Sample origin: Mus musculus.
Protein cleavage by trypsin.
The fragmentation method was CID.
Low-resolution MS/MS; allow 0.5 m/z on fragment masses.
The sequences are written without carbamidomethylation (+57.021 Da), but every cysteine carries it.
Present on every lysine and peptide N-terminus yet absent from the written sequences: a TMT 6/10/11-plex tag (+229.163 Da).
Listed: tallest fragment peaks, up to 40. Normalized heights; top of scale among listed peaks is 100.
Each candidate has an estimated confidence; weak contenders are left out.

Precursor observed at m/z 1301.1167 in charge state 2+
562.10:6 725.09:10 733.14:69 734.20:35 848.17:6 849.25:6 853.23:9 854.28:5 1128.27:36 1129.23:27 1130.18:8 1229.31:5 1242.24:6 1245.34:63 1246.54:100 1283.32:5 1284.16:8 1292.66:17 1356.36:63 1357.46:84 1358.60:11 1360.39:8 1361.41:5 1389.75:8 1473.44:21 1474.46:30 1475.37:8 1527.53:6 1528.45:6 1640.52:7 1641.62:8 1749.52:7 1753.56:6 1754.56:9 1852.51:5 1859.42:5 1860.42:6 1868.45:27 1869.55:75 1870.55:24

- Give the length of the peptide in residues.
  Length: 20 residues.

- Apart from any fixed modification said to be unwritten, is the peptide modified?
  No modifications to list.

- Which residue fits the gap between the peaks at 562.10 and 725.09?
  Gap 162.99: tyrosine (Y), residue mass 163.06.

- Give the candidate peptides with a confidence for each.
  {"GQFYQCDLDGNLLDSWEGVR": 0.99}

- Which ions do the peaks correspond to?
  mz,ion
733.14,y6
1356.36,b9
1245.34,y11
1128.27,b7
734.20,y6 isotope
1129.23,b7 isotope
1868.45,b14
1473.44,y13
1292.66,prec-NH3++
725.09,b4
853.23,b5
1641.62,b12 isotope
1360.39,y12
1640.52,b12
1753.56,b13
562.10,b3
1528.45,b11 isotope
848.17,y7
1527.53,b11
854.28,b5 isotope
1361.41,y12 isotope

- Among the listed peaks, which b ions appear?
  b3, b4, b5, b7, b9, b11, b12, b13 and b14.

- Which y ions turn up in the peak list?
  y6, y7, y11, y12 and y13.